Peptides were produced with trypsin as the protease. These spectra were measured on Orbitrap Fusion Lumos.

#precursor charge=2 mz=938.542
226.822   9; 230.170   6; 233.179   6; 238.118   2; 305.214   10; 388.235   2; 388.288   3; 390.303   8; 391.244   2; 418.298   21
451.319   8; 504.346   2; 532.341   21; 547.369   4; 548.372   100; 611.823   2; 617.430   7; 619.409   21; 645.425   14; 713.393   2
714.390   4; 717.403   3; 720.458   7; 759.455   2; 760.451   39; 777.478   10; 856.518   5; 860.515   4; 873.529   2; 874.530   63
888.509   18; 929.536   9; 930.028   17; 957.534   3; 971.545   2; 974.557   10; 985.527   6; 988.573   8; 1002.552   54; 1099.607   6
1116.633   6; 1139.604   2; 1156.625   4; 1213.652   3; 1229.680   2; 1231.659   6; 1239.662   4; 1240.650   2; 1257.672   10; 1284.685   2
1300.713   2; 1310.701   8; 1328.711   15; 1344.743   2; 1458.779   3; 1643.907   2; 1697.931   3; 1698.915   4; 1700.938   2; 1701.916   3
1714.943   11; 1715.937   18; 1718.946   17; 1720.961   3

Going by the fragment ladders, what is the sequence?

Precursor record: m/z 938.542 | charge 2+ | neutral mass 1875.069 Da.

y ions: C-terminus first, starting mass water plus a proton (19.018):
y1 451.319: +432.301 = K(+304.21)
y2 548.372: +97.053 = P
y3 619.409: +71.037 = A
y4 720.458: +101.049 = T
y5 777.478: +57.020 = G
y6 874.530: +97.052 = P
y7 988.573: +114.043 = N
y8 1116.633: +128.060 = Q
y9 1231.659: +115.026 = D
y10 1344.743: +113.084 = L/I
y11 1458.779: +114.036 = N
Gap from the last y ion to MH+: 417.30 = L/I with the terminal +304.21

b series read N-terminus first; origin at a proton (1.007):
b1 418.298: +417.291 = L/I with the terminal +304.21
b2 532.341: +114.043 = N
b3 645.425: +113.084 = L/I
b4 760.451: +115.026 = D
b5 888.509: +128.058 = Q
b6 1002.552: +114.043 = N
b7 1099.607: +97.055 = P
b8 1156.625: +57.018 = G
b9 1257.672: +101.047 = T
b10 1328.711: +71.039 = A
The whole peptide (MH+ - H2O) lies 529.36 above the last b ion, matching a gap that may be K(+304.21) + P (this step gives no order)

The sequence assigned to this spectrum is [+304.2071]-LNIDQNPGTAPK[+304.2071], and its computed mass is 1875.071 Da. The mass differences alone cannot distinguish L from I.

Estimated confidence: 99%
Peaks accounted for:
305.214	whole tag
390.303	a1
418.298	b1
451.319	y1
504.346	a2
532.341	b2
548.372	y2
617.430	a3
619.409	y3
645.425	b3
720.458	y4
760.451	b4
777.478	y5
856.518	y6-H2O
860.515	a5
874.530	y6
888.509	b5
929.536	precursor-H2O²⁺
930.028	precursor-NH3²⁺
971.545	y7-NH3
974.557	a6
985.527	b6-NH3
988.573	y7
1002.552	b6
1099.607	b7
1116.633	y8
1139.604	b8-NH3
1156.625	b8
1213.652	y9-H2O
1229.680	a9
1231.659	y9
1239.662	b9-H2O
1240.650	b9-NH3
1257.672	b9
1300.713	a10
1310.701	b10-H2O
1328.711	b10
1344.743	y10
1458.779	y11